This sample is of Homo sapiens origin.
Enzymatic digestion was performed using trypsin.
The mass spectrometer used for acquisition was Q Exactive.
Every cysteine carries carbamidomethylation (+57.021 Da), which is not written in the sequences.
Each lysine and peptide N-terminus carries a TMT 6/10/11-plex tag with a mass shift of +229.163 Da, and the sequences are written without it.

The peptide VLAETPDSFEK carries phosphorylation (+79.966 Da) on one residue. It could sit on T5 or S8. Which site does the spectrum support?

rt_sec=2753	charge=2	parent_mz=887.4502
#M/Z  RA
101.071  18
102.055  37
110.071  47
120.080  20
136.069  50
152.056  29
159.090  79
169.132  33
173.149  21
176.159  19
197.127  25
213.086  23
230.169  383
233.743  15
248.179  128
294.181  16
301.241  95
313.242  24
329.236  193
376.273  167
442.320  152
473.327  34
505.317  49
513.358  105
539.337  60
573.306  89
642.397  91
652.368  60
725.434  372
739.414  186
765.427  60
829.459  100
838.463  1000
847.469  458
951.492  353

Site: T5. Peptide: VLAET[Phospho]PDSFEK. For y4 at 739.414 and y6 at 951.492, T5 gives a match and placement on S8 gives none.

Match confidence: good, 90%
Ions assigned: Imm-E 102.06; Imm-F 120.08; int PD 213.09; tag ion 230.17; a1 301.24; b1 329.24; y1 376.27; b2 442.32; y2 505.32; b3 513.36; b4 642.40; b5-H3PO4 725.43; y4 739.41; prec-H3PO4^2 838.46; y6 951.49